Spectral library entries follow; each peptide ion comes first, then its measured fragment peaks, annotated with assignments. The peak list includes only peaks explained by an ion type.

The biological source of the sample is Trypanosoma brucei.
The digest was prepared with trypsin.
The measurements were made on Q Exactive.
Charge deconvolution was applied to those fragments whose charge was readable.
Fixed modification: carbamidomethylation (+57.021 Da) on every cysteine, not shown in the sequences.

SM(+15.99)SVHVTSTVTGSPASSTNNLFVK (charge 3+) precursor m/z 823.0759
110.072 9 imm H
120.081 9 imm F
129.103 26 y1-H2O+
130.086 3 y1-NH3+
141.102 10 int(PA-CO)
147.113 14 y1+
159.077 8 int(TG)
169.097 10 int(PA)
183.114 3 int(VT-H2O)
185.093 5 int(SP)
201.123 5 int(VT)
228.134 2 int(NL)
235.073 2 b2+
246.180 3 y2+
256.130 10 int(SPA)
258.144 3 int(VTG)
338.183 5 int(HVT)
393.251 9 y3+
464.713 9 b9-H2O++
593.290 3 b12-H2O++
657.299 10 b6+
734.420 3 y6+
758.352 2 b7+
764.361 2 b16-H2O++
835.466 10 y7+
922.486 12 y8+
928.420 14 b9-H2O+
946.422 9 b9+
992.506 2 y9-NH3+
1009.525 33 y9+
1027.484 14 b10-H2O+
1029.472 6 b21-NH3++
1045.492 3 b10+
1080.564 20 y10+
1128.531 7 b11-H2O+
1146.542 7 b11+
1159.612 8 y11-H2O+
1177.622 100 y11+
1272.573 6 b13-H2O+
1290.596 8 b13+
Posterior probability: 99%

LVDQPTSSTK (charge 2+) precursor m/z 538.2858
101.071 6 imm Q
129.102 18 y1-H2O+
130.086 7 y1-NH3+
147.077 2 int(SS-CO)
147.113 12 y1+
175.071 1 int(SS)
181.097 1 int(PT-H2O)
185.165 100 a2+
187.108 2 int(VD-CO)
199.109 1 int(PT)
213.160 32 b2+
215.103 1 int(VD)
216.099 2 int(DQ-CO)
226.120 2 int(QP)
244.093 11 int(DQ)
248.160 1 y2+
328.187 8 b3+
335.192 5 y3+
365.690 2 y7-H2O++
373.172 2 int(PTSS)
422.224 9 y4+
474.220 2 int(PTSST)
523.271 6 y5+
602.312 6 y6-H2O+
620.326 92 y6+
730.375 6 y7-H2O+
731.356 26 y7-NH3+
748.386 8 y7+
845.396 4 y8-H2O+
846.389 6 y8-NH3+
863.410 90 y8+
962.476 10 y9+
Posterior probability: 99%